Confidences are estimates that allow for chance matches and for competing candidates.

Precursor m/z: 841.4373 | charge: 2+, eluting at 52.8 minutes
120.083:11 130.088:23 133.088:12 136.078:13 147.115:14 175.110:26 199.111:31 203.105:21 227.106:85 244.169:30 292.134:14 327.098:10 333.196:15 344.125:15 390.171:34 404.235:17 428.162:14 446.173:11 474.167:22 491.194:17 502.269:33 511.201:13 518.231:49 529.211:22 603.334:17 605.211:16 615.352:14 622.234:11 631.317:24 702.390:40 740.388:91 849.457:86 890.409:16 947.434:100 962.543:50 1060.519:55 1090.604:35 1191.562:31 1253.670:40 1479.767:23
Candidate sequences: {"TTPEYQIFSLGSNPK": "confident"}
Mods: none
Elemental formula: C76H116N18O25
Theoretical neutral mass: 1680.8359 Da
Matched intensity: 66%
Cleavages seen: 10 of 14
Neutral mass: 1680.860 Da
Order taken from the database: P3-E4, G11-N13
Interpreted peaks:
120.083: Imm-F
130.088: y1-NH3
136.078: Imm-Y
147.115: y1
175.110: a2
199.111: int TP
203.105: b2
227.106: int PE
244.169: y2
292.134: int YQ
390.171: int PEY
502.269: y5
518.231: int PEYQ
615.352: y6
631.317: int PEYQI
702.390: y7
740.388: y13++
849.457: y8
962.543: y9
1090.604: y10
1253.670: y11
1479.767: y13

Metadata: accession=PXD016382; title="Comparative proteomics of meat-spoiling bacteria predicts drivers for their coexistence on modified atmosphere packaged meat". Experimental condition: material: bacterial cells; medium: meat simulation medium; time: exponential growth phase. Protein digestion was performed with trypsin. Precursors were fragmented using HCD; instrument: Q Exactive HF-X.